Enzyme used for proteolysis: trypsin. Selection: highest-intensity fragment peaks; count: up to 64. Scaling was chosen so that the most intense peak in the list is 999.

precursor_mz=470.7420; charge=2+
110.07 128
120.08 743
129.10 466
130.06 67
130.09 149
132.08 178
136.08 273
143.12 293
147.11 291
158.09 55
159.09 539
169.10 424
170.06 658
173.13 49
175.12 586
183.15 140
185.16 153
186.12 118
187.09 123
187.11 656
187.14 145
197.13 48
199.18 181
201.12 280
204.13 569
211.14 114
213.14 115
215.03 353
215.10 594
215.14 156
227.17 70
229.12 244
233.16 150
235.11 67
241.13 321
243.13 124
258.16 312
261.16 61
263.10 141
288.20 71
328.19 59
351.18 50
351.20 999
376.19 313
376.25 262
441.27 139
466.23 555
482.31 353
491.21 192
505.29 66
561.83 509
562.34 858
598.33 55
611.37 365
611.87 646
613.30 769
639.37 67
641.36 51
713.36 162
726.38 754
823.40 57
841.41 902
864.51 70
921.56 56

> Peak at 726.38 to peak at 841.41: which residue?
The step is 115.03; asparagine (N) with deamidation has residue mass 115.03 and matches it.

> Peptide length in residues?
Peptide length = 8 residues.

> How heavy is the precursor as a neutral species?
It is 939.469 Da, since (m/z − 1.00728) × 2 gives that value.

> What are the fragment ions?
y3 = 351.20 | y7 = 841.41 | y5 = 613.30 | y6 = 726.38 | imm(F) = 120.08 | a2 = 187.11 | b2 = 215.10 | y2 = 204.13 | y4 = 466.23 | y1-H2O = 129.10 | internal-N(deam)LF = 376.19 | y1 = 147.11 | internal-N(deam)LFD = 491.21 | y1-NH3 = 130.09 | y2-H2O = 186.12 | b3 = 328.19 | y7-H2O = 823.40

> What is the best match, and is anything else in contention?
VN(deam)LFDFGK
Assignment confidence: 99%

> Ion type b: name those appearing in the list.
b2 and b3.

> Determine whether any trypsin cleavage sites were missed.
There are none.

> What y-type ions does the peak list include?
y1, y2, y3, y4, y5, y6 and y7.